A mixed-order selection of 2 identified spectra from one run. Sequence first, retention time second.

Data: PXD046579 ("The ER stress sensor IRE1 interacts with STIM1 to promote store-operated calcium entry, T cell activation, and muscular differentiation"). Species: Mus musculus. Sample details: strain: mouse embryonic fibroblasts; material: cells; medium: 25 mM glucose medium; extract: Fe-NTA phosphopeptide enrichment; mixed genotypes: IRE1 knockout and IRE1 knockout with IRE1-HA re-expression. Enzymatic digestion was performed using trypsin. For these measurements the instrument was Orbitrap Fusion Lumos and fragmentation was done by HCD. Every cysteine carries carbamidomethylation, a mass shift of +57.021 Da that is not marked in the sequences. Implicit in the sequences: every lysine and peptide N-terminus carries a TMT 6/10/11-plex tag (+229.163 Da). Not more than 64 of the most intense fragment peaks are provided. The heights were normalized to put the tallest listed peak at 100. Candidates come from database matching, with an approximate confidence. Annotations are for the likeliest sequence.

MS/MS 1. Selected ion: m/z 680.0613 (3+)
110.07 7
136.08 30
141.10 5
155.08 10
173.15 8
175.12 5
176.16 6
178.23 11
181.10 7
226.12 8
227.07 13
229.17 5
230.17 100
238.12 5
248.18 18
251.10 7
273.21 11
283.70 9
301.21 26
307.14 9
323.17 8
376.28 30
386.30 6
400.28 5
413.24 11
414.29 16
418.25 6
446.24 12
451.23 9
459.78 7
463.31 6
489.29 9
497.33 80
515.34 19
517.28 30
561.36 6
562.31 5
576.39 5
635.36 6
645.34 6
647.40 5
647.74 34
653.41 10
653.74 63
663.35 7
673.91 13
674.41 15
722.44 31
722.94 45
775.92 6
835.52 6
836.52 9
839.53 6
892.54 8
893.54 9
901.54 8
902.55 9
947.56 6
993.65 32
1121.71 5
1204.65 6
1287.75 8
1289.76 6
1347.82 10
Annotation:
m/z 230.17: cleaved tag
m/z 497.33: y4++
m/z 722.94: y8++ 13C
m/z 993.65: y4+
m/z 722.44: y8++
m/z 136.08: Y immonium
m/z 376.28: y1+
m/z 301.21: b1+
m/z 414.29: b2+
m/z 674.41: y7++ 13C
m/z 673.91: y7++
m/z 273.21: a1+
m/z 451.23: int. PPQQ
m/z 323.17: int. PPQ
m/z 947.56: b7-H3PO4+
m/z 386.30: a2+
m/z 561.36: y5++
m/z 647.40: precursor-H3PO4+++
m/z 1121.71: y5+
First choice: AIT[+79.9663]PPQQPYKK
Certainty: 99%
Next best: none close
RT (min): 113.6

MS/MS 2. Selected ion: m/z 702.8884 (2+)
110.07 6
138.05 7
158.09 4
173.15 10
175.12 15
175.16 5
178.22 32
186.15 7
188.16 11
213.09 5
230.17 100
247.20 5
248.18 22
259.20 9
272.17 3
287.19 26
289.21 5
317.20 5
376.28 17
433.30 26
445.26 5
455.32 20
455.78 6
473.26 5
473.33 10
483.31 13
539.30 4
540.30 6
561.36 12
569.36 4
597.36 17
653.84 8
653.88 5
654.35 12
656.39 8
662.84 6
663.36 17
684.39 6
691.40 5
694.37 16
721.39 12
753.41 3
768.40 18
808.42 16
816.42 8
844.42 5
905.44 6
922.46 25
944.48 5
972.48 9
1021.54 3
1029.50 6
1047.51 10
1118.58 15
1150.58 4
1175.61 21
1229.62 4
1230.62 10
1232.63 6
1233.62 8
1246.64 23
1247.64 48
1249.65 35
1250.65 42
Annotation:
m/z 230.17: cleaved tag
m/z 287.19: b1+
m/z 433.30: y2+
m/z 922.46: y6+
m/z 455.32: a3+
m/z 376.28: y1+
m/z 597.36: b4+
m/z 808.42: y5+
m/z 694.37: precursor-NH3++
m/z 1118.58: y8+
m/z 483.31: b3+
m/z 561.36: y3+
m/z 721.39: y4+
m/z 259.20: a1+
m/z 972.48: b7+
m/z 816.42: a6+
m/z 656.39: a5+
m/z 905.44: y6-NH3+
m/z 684.39: b5+
m/z 1029.50: b8+
m/z 944.48: a7+
m/z 844.42: b6+
m/z 569.36: a4+
m/z 1021.54: y7+
First choice: GPVNSCQGK
Certainty: 99%
Next best: none close
RT (min): 50.2